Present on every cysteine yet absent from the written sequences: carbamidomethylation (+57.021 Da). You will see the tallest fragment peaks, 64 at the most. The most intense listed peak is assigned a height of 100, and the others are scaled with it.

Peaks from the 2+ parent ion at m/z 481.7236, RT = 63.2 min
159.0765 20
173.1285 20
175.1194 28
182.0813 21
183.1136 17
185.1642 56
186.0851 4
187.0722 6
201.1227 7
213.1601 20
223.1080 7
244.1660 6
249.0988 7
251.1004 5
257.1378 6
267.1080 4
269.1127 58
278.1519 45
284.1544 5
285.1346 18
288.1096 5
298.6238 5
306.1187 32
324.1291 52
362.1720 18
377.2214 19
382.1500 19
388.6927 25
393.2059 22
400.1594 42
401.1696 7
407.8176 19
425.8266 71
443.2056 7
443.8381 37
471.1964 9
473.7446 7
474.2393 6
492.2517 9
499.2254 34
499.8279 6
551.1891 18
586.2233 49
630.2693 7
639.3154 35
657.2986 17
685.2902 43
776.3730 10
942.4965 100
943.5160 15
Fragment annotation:
278.1519: y2 +MK
377.2214: y3 +V
492.2517: y4 +D
639.3154: y5 +F
776.3730: y6 +H
388.6927: y6(2+)
187.0722: b2 +GE
324.1291: b3 +H
471.1964: b4 +F
586.2233: b5 +D
685.2902: b6 +V
474.2393: y4-H2O
306.1187: b3-H2O
159.0765: a2
443.2056: a4
657.2986: a6
362.1720: internal-FDV
400.1594: internal-HFD
499.2254: internal-HFDV
Proposed peptides:
1. GEHFDVMK | very strong
PTMs: none; Formula: C42H63N11O13S; Theoretical neutral mass: 961.4328 Da; Precursor mass error: -0.1 ppm; Backbone bonds with an ion: 5 of 7; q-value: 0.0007; Precursor neutral mass: 961.433 Da; Residues the ladder does not order: G1-E2, M7-K8

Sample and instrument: Sample details: organism: Trichodesmium; material: colonies of mixed morphology; setting: open ocean surface, subtropical Atlantic; extract: SDS protein extract, tryptic digest. The digest was prepared with trypsin. Instrument of acquisition: Q Exactive HF.